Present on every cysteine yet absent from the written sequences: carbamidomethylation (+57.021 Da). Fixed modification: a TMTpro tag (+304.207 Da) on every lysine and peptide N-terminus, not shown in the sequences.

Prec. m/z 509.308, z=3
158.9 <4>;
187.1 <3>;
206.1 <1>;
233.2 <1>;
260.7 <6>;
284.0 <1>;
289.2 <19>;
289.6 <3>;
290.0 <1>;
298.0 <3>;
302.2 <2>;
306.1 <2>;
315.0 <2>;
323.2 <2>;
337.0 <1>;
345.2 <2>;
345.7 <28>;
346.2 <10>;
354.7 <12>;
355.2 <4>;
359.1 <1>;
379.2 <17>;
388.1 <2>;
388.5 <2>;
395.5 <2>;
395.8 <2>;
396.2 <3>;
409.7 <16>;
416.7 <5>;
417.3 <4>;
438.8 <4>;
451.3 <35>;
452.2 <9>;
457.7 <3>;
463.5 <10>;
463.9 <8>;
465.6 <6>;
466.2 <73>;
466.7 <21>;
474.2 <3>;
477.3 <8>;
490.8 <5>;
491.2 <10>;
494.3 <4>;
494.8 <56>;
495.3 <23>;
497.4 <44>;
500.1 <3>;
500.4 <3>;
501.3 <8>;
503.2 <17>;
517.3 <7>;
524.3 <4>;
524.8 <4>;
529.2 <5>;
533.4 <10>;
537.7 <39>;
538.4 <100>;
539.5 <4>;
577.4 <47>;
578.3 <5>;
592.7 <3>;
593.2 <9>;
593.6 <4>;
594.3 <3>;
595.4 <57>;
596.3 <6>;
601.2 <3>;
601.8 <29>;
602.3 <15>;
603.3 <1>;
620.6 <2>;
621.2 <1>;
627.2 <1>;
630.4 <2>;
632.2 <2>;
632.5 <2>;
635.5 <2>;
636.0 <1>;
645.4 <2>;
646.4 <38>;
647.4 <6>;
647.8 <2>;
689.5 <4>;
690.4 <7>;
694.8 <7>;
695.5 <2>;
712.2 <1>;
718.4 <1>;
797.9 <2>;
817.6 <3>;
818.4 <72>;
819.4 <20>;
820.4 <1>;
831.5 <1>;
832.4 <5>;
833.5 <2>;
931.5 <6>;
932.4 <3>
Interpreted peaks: 345.7 [b4^2 or y4-H2O^2], 354.7 [y4^2], 409.7 [b5^2], 451.3 [y1], 452.2 [y1 isotope], 466.2 [b6^2], 494.8 [b7^2], 503.2 [parent-H2O^3], 517.3 [b2], 538.4 [y2 or b8^2], 595.4 [y3], 596.3 [y3 isotope], 632.5 [b3], 689.5 [b4], 818.4 [b5], 819.4 [b5 isotope], 931.5 [b6], 932.4 [b6 isotope]
Matches:
* LVDGELGSK 99%
Modifications: only the fixed ones
Monoisotopic mass: 1524.9009 Da
Share of listed intensity explained: 49%
Cleavages seen: 7 of 8
Measured neutral mass: 1524.902 Da
Order not shown by the fragments: L1-V2

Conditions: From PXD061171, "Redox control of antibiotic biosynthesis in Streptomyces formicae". Taxon: Streptomyces formicae. Conditions of this sample: material: whole-cell biomass; medium: SFM agar; time: 5 days growth. Peptides were produced with trypsin as the protease. Fragmentation by CID; spectra measured on Orbitrap Eclipse. Expect fragment mass errors of up to 0.5 m/z.